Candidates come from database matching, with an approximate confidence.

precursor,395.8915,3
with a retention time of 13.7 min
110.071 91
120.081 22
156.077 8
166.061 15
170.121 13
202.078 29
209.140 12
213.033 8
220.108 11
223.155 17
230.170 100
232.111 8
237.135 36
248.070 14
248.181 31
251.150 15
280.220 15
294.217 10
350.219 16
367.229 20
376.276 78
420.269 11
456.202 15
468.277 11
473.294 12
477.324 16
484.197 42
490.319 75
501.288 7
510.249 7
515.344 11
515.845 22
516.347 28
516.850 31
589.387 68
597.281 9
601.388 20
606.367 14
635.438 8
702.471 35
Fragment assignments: {"y1 +K(+229.16)": 376.276, "y2 +N": 490.319, "y3 +V": 589.387, "y4 +I": 702.471, "y5++ +H": 420.269, "b2 +SC(+57.02)": 248.070, "b4 +VH": 484.197, "b5 +I": 597.281, "y2-NH3": 473.294, "a4": 456.202, "int VH-CO": 209.140, "int HI-CO": 223.155, "int VH": 237.135, "int HI": 251.150, "int VHI": 350.219, "int C(+57.02)VHI": 510.249, "immonium H": 110.071, "cleaved tag": 230.170}
Proposed peptides:
  SC(+57.02)VHIVNK(+229.16), probability 99%
Mods: carbamidomethylation on C2 and a TMT 6/10/11-plex tag on K8 | Monoisotopic mass: 1184.6539 Da | Mass error: -1.0 ppm | Bonds covered: 6 of 7 | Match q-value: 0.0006 | Residues the ladder does not order: S1-C2

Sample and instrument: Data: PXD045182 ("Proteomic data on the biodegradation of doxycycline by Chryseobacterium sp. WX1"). Organism: Chryseobacterium sp. P567. The protein sample was treated with trypsin for digestion. The measurements used Orbitrap Exploris 480 as the mass spectrometer and HCD for fragmentation.